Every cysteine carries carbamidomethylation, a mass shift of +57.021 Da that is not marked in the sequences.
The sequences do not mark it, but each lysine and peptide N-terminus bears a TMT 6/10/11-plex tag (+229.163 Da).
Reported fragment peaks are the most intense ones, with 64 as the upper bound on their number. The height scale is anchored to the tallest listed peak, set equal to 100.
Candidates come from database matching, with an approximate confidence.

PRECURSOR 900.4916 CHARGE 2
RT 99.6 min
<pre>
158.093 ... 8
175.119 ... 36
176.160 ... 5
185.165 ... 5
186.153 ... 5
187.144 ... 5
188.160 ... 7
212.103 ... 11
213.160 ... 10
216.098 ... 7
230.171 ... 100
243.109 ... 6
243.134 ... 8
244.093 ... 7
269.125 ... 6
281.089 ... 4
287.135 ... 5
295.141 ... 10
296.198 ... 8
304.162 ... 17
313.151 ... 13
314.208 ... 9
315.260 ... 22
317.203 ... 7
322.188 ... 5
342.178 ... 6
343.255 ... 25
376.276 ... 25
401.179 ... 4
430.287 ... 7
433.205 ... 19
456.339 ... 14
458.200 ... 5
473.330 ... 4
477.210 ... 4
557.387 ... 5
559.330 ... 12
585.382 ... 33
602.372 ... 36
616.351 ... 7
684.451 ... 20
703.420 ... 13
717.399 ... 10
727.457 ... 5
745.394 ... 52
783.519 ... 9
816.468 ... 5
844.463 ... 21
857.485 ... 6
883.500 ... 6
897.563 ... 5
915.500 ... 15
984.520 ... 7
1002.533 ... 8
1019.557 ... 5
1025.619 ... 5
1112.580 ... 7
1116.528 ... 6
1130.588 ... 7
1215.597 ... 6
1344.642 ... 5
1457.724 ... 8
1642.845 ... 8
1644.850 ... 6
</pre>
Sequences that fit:
1. ILEVVNQVQDEER, 99%
PTMs: only the fixed ones
Chemical formula: C74[13C]4H131N20[15N]O27
Matched intensity: 46%
Backbone bonds with an ion: 10 of 12
From protein: Endonuclease domain-containing 1 protein (Endod1, Q8C522)
Protein positions: 282-294
Species: Mus musculus
Precursor neutral mass: 1798.969 Da
Order not shown by the fragments: V8-D10
Peak identities: y1-NH3 at 158.093, y1 at 175.119, cleaved tag at 230.171, y2-NH3 at 287.135, y2 at 304.162, a1 at 315.260, internal-VNQ at 342.178, b1 at 343.255, y3 at 433.205, b2 at 456.339, a3 at 557.387, b3 at 585.382, b4 at 684.451, b5 at 783.519, b6 at 897.563, b7 at 1025.619, y9 at 1116.528, y10 at 1215.597, y11 at 1344.642, y12 at 1457.724

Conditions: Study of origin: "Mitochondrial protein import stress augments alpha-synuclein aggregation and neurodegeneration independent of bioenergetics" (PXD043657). This one is from Mus musculus. Experimental condition: material: spinal cord, Triton X-100 insoluble fraction; extract: 0.5% Triton X-100 insoluble fraction. Proteins were cut into peptides with trypsin. Instrument used: Orbitrap Fusion Lumos.